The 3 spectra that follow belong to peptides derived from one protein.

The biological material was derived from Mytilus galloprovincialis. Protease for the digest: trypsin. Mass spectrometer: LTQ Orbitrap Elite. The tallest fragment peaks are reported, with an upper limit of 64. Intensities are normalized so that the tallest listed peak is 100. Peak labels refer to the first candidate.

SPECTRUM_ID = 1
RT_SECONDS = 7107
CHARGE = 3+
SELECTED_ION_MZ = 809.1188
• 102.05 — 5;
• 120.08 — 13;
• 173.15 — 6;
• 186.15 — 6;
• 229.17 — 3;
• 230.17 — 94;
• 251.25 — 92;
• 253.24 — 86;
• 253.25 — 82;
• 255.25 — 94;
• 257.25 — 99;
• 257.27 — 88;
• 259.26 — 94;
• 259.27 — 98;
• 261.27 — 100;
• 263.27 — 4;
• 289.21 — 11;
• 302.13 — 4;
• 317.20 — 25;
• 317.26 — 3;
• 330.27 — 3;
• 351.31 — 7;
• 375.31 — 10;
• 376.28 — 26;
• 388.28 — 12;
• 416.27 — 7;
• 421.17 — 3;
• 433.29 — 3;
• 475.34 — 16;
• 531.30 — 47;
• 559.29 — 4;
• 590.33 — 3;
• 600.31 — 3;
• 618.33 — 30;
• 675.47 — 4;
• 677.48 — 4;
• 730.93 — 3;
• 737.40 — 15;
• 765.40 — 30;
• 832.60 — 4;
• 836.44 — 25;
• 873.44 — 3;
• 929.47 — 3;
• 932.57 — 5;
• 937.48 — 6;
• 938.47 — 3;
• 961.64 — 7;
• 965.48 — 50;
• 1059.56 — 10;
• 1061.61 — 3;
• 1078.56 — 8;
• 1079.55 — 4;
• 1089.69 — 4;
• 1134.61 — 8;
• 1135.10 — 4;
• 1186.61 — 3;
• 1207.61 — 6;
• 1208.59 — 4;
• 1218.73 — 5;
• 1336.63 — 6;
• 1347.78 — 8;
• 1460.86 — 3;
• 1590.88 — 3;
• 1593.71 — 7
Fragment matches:
- y1+, 376.28
- y2+, 475.34
- y3+, 832.60
- y4+, 961.64
- y5+, 1089.69
- y6+, 1218.73
- y7+, 1347.78
- y8+, 1460.86
- y8++, 730.93
- b1+, 317.20
- b2+, 416.27
- b3+, 531.30
- b4+, 618.33
- b5+, 765.40
- b6+, 836.44
- b7+, 965.48
- b8+, 1078.56
- b9+, 1207.61
- b10+, 1336.63
- b4-H2O+, 600.31
- a1+, 289.21
- a2+, 388.28
- a4+, 590.33
- a5+, 737.40
- a7+, 937.48
- internal-VDS, 302.13
- internal-DSFA, 421.17
- E immonium, 102.05
- F immonium, 120.08
- whole tag, 230.17
Top hit: (tmt)-SVDSFAEIEEQEK(tmt)VK(tmt), probability 0.99

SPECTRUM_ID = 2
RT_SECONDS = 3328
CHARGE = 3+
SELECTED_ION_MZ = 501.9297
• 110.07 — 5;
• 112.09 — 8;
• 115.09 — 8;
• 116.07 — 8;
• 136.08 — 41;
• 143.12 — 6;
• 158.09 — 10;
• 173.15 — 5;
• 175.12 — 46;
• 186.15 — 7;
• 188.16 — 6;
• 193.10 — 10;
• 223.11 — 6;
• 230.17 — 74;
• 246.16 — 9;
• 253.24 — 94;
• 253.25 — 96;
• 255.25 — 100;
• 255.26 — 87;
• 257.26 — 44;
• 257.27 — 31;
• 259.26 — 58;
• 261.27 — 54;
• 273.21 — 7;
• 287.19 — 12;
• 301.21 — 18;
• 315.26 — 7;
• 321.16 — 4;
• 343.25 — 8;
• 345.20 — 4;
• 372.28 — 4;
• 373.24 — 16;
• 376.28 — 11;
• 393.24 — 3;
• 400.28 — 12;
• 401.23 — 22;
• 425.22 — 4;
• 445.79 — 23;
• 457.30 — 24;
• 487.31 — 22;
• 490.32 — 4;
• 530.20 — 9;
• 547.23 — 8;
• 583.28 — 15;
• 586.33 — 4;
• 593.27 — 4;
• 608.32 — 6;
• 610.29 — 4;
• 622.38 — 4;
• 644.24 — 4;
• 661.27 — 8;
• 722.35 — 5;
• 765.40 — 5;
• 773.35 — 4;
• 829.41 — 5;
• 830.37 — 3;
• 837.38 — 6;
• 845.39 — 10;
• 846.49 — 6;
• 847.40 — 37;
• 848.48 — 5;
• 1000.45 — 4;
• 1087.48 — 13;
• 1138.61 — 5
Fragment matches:
- y1+, 175.12
- y3+, 425.22
- y5+, 583.28
- b1+, 301.21
- b2+, 400.28
- b3+, 487.31
- b5+, 765.40
- y1-NH3+, 158.09
- y2-NH3+, 321.16
- y6-NH3+, 722.35
- y7-NH3+, 837.38
- y8-NH3+, 1000.45
- y9-NH3+, 1087.48
- a1+, 273.21
- a2+, 372.28
- R-NH3 immonium, 112.09
- Y immonium, 136.08
- whole tag, 230.17
Top hit: (tmt)-AVSYDRGTSYR, probability 0.99

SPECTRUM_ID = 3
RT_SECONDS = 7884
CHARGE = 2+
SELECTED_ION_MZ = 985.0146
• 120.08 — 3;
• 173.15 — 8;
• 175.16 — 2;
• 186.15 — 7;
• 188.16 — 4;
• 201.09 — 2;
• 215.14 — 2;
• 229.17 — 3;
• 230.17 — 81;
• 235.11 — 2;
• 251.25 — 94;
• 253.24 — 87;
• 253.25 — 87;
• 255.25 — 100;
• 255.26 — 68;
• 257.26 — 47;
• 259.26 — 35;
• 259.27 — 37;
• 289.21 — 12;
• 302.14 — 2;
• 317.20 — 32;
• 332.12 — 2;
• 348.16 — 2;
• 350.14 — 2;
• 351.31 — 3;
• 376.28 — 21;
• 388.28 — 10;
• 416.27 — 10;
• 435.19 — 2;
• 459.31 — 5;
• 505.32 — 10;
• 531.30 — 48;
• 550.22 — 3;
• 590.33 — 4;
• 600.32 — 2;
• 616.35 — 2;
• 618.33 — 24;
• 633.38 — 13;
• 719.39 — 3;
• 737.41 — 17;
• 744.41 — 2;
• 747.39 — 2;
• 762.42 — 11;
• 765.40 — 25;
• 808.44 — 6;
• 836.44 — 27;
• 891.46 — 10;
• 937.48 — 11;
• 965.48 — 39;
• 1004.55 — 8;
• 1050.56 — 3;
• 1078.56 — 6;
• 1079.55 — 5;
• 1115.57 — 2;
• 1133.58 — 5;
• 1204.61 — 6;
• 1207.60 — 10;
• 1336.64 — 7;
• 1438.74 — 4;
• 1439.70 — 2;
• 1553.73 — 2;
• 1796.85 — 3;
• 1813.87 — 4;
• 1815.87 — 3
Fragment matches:
- y1+, 376.28
- y2+, 505.32
- y3+, 633.38
- y4+, 762.42
- y5+, 891.46
- y6+, 1004.55
- y10+, 1438.74
- b1+, 317.20
- b2+, 416.27
- b3+, 531.30
- b4+, 618.33
- b5+, 765.40
- b6+, 836.44
- b7+, 965.48
- b8+, 1078.56
- b9+, 1207.60
- y3-NH3+, 616.35
- y4-H2O+, 744.41
- b4-H2O+, 600.32
- b5-H2O+, 747.39
- a1+, 289.21
- a2+, 388.28
- a4+, 590.33
- a5+, 737.41
- a6+, 808.44
- a7+, 937.48
- internal-VDS, 302.14
- internal-DSF-H2O, 332.12
- internal-FAE, 348.16
- internal-DSF, 350.14
- internal-SFAE, 435.19
- F immonium, 120.08
- whole tag, 230.17
Top hit: (tmt)-SVDSFAEIEEQEK(tmt), probability 0.99

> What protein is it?
ZP domain-containing protein (MGAL_10B092355A, A0A8B6GHH0).

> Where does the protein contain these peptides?
AVSYDRGTSYR (216-226), SVDSFAEIEEQEK (300-312), SVDSFAEIEEQEKVK (300-314).

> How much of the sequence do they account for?
That is 26 of 391 residues, so 7%.